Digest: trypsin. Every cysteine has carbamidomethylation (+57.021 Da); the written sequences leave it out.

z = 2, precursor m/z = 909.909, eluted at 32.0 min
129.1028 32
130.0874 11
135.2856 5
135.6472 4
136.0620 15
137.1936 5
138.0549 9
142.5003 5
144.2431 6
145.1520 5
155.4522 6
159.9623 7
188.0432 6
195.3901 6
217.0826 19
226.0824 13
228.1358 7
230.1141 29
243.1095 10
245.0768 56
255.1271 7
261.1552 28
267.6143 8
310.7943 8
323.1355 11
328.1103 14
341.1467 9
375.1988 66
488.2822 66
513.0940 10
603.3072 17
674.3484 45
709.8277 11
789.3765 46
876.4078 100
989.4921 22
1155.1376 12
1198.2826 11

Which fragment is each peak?
129.1028 y1-H2O+ | 130.0874 y1-NH3+ | 217.0826 a2+ | 228.1358 NL internal | 230.1141 TQ internal | 243.1095 QN internal | 245.0768 b2+ | 261.1552 y2+ | 328.1103 b3-H2O+ | 375.1988 y3+ | 488.2822 y4+ | 603.3072 y5+ | 674.3484 y6+ | 789.3765 y7+ | 876.4078 y8+ | 989.4921 y9+

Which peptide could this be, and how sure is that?
DETQNQNLSDADINNK, 0.99

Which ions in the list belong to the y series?
y2, y3, y4, y5, y6, y7, y8 and y9.

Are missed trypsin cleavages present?
No.

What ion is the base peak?
The annotation at m/z 876.4078 is y8+, which stands for the last 8 residues (SDADINNK), charge 1+.

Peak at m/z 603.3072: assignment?
Peak m/z 603.3072 -> y5+: the last 5 residues (DINNK), charge 1+.